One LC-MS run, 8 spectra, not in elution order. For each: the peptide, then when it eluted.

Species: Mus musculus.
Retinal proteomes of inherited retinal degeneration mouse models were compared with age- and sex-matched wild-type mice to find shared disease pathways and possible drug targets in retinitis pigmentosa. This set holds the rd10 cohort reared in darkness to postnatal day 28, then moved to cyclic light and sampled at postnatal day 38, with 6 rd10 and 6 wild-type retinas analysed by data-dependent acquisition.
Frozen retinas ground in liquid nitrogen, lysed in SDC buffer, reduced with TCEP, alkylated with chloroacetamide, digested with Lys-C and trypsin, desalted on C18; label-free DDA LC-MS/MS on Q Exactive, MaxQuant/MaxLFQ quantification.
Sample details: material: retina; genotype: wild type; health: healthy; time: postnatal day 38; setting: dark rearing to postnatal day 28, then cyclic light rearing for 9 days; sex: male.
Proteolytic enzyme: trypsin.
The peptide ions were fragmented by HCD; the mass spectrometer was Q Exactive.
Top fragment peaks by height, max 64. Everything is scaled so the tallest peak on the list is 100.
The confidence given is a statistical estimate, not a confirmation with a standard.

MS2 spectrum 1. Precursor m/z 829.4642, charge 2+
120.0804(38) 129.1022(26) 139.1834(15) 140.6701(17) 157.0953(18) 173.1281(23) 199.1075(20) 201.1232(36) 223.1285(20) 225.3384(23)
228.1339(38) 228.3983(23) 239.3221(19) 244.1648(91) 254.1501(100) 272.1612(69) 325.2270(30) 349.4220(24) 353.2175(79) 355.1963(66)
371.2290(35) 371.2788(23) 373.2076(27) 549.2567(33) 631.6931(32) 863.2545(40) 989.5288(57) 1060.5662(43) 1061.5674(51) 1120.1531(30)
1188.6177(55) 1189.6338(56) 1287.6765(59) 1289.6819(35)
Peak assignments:
244.1648 → y2
373.2076 → y3
989.5288 → y8
1060.5662 → y9
1188.6177 → y10
272.1612 → b3
371.2290 → b4
129.1022 → y1-H2O
355.1963 → y3-H2O
254.1501 → b3-H2O
353.2175 → b4-H2O
173.1281 → int. TV-CO
201.1232 → int. TV
228.1339 → int. VQ
120.0804 → F immonium
1061.5674 → y9 13C
Interpretation: GLTVVQAFQELVEPK 99%
RT (min): 115.9

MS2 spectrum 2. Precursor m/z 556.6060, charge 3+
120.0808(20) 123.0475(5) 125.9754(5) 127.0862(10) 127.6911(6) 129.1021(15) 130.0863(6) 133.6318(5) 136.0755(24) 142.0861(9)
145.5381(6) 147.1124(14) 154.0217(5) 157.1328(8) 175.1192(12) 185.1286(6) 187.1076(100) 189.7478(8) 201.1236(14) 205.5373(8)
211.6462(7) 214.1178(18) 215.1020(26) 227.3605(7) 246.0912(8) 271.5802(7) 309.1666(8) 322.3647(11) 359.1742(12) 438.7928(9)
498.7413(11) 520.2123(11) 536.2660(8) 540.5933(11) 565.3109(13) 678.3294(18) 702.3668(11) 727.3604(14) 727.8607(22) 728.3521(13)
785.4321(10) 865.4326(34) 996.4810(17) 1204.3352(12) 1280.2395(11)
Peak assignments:
147.1124 → y1
565.3109 → y4
702.3668 → y5
865.4326 → y6
996.4810 → y7
498.7413 → y7^2
727.3604 → y11^2
215.1020 → b2
129.1021 → y1-H2O
130.0863 → y1-NH3
187.1076 → a2
214.1178 → int. VN
246.0912 → int. NM
359.1742 → int. NML
120.0808 → F immonium
136.0755 → Y immonium
727.8607 → y11^2 13C
Interpretation: DVVNMLMYHDRFK 99%
RT (min): 93.0

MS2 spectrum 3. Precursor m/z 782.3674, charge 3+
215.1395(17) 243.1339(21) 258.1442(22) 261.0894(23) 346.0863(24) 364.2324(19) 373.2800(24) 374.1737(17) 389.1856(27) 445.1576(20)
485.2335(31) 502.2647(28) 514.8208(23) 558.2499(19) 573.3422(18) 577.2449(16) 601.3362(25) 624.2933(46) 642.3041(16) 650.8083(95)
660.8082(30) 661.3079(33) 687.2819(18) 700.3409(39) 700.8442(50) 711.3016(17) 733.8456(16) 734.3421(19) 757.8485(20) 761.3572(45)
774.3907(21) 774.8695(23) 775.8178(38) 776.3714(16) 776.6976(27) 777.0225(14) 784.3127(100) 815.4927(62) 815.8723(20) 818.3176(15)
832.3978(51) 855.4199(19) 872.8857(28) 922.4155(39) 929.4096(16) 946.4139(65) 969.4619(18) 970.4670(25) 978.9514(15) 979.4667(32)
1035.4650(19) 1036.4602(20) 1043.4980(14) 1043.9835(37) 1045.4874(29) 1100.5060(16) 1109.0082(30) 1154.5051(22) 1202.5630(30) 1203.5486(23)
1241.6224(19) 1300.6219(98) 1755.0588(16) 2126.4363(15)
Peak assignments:
624.2933 → y5
761.3572 → y6
832.3978 → y7
969.4619 → y8
485.2335 → y8^2
1203.5486 → y10
1300.6219 → y11
650.8083 → y11^2
700.3409 → y12^2
757.8485 → y13^2
872.8857 → y15^2
922.4155 → y16^2
978.9514 → y17^2
1043.4980 → y18^2
1109.0082 → y19^2
389.1856 → b3
502.2647 → b4
601.3362 → b5
946.4139 → b8
1045.4874 → b9
1035.4650 → b18^2
258.1442 → y2-H2O
642.3041 → y11-NH3^2
1100.5060 → y19-NH3^2
929.4096 → b8-NH3
573.3422 → a5
776.3714 → precursor-H2O^3
776.6976 → precursor-NH3^3
215.1395 → int. EI-CO
243.1339 → int. EI
261.0894 → int. ME
346.0863 → int. DDD
374.1737 → int. MEI
445.1576 → int. VDDD
700.8442 → y12^2 13C
Interpretation: KMEIVDDDVPSFHAHGYQEK 99%
RT (min): 67.0

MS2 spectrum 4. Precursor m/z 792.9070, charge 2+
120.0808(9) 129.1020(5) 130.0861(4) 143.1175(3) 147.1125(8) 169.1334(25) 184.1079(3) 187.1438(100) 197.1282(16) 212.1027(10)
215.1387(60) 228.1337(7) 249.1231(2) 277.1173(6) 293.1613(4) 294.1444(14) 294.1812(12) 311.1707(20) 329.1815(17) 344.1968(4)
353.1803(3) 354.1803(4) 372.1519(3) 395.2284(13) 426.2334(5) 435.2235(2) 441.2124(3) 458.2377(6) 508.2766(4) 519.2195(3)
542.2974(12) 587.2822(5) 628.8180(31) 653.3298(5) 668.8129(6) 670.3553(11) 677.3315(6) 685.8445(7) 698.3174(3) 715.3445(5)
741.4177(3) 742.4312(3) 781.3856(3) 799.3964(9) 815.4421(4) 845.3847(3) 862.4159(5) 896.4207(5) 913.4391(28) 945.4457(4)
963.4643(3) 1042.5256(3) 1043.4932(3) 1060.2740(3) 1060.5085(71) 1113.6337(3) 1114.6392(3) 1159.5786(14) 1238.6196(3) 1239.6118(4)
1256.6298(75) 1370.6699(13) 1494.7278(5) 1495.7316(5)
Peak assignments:
147.1125 → y1
294.1812 → y2
395.2284 → y3
542.2974 → y4
670.3553 → y5
799.3964 → y6
913.4391 → y7
1060.5085 → y8
1159.5786 → y9
1256.6298 → y10
628.8180 → y10^2
1370.6699 → y11
685.8445 → y11^2
215.1387 → b2
329.1815 → b3
426.2334 → b4
129.1020 → y1-H2O
130.0861 → y1-NH3
653.3298 → y5-NH3
781.3856 → y6-H2O
896.4207 → y7-NH3
1238.6196 → y10-H2O
1239.6118 → y10-NH3
677.3315 → y11-NH3^2
197.1282 → b2-H2O
311.1707 → b3-H2O
508.2766 → b5-NH3
187.1438 → a2
184.1079 → int. NP-CO
212.1027 → int. NP
228.1337 → int. LN
249.1231 → int. FT
344.1968 → int. PVF
372.1519 → int. NEQ
458.2377 → int. NPVF
519.2195 → int. FNEQ
587.2822 → int. PVFNE
715.3445 → int. PVFNEQ
120.0808 → F immonium
Interpretation: TLNPVFNEQFTFK 99%
RT (min): 108.9

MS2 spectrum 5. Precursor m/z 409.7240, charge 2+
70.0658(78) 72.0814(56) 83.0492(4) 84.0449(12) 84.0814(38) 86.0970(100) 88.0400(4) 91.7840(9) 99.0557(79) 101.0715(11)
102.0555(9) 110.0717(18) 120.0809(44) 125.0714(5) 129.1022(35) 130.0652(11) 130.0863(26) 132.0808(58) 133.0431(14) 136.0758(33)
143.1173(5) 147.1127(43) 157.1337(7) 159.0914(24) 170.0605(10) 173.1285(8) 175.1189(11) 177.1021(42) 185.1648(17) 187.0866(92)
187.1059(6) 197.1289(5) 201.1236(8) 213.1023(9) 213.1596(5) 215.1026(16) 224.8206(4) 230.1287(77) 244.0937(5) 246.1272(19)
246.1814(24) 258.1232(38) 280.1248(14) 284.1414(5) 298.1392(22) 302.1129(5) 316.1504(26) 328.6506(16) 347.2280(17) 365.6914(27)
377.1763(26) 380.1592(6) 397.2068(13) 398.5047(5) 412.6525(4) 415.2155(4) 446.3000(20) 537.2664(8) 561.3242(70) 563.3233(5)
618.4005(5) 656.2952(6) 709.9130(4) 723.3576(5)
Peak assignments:
147.1127 → y1
246.1814 → y2
347.2280 → y3
446.3000 → y4
561.3242 → y5
258.1232 → b2
129.1022 → y1-H2O
130.0863 → y1-NH3
365.6914 → y6-NH3^2
230.1287 → a2
298.1392 → int. DVT-H2O
316.1504 → int. DVT
415.2155 → int. DVTV
72.0814 → V immonium
84.0814 → K-NH3 immonium
88.0400 → D immonium
159.0914 → W immonium
Interpretation: AWDVTVK 99%
RT (min): 54.4

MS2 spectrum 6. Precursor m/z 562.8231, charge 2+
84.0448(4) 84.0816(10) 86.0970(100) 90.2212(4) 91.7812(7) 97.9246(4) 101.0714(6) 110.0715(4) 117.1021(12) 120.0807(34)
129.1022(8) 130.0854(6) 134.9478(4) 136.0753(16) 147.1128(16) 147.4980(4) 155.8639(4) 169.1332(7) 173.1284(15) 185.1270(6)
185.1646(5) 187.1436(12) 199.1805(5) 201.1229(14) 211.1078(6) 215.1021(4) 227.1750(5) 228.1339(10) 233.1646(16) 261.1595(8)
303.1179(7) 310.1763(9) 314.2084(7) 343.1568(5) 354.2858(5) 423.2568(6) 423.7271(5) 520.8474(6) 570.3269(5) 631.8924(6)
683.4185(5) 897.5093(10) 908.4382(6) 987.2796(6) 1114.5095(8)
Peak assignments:
147.1128 → y1
310.1763 → y2
423.2568 → y3
570.3269 → y4
683.4185 → y5
897.5093 → y7
228.1339 → b2
343.1568 → b3
129.1022 → y1-H2O
130.0854 → y1-NH3
211.1078 → b2-NH3
215.1021 → int. DV
233.1646 → int. LF-CO
261.1595 → int. LF
84.0448 → Q-NH3 immonium
84.0816 → K-NH3 immonium
86.0970 → L/I immonium
101.0714 → Q immonium
120.0807 → F immonium
136.0753 → Y immonium
Interpretation: VQDVLFLYK 99%
RT (min): 97.4

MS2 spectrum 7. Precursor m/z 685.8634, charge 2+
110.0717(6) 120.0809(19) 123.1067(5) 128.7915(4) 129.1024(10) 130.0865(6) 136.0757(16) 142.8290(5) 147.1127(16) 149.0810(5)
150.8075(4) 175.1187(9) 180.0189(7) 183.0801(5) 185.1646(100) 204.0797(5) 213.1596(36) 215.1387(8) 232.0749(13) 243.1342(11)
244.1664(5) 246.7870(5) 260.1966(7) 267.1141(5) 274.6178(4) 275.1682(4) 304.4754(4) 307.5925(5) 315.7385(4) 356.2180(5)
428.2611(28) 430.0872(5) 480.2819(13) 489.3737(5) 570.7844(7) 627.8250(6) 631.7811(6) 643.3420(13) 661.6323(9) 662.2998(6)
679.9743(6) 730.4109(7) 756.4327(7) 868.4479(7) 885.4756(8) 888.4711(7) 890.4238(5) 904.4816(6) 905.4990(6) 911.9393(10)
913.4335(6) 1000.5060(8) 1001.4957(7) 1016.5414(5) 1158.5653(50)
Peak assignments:
147.1127 → y1
260.1966 → y2
480.2819 → y4
643.3420 → y5
756.4327 → y6
885.4756 → y7
1000.5060 → y8
1158.5653 → y10
213.1596 → b2
129.1024 → y1-H2O
130.0865 → y1-NH3
868.4479 → y7-NH3
570.7844 → y10-H2O^2
185.1646 → a2
215.1387 → int. EL-CO
243.1342 → int. EL
136.0757 → Y immonium
Interpretation: VLGTDELYGYLK 99%
RT (min): 103.6

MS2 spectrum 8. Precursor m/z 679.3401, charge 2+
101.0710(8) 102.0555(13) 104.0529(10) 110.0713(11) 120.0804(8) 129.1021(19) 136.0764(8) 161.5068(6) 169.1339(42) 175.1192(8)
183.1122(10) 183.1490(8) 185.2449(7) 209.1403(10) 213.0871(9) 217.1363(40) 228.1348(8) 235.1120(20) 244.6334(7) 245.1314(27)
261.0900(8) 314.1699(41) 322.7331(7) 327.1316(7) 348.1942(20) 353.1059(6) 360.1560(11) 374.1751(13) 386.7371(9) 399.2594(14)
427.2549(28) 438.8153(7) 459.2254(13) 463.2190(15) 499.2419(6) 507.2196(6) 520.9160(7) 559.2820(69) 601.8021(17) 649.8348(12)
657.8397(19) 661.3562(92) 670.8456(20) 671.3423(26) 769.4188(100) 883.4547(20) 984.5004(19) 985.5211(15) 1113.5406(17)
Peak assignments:
175.1192 → y1
559.2820 → y5
769.4188 → y7
883.4547 → y8
984.5004 → y9
1113.5406 → y10
245.1314 → b2
374.1751 → b3
217.1363 → a2
102.0555 → E immonium
104.0529 → M immonium
Interpretation: LMETNPIPEASR 99%
RT (min): 59.4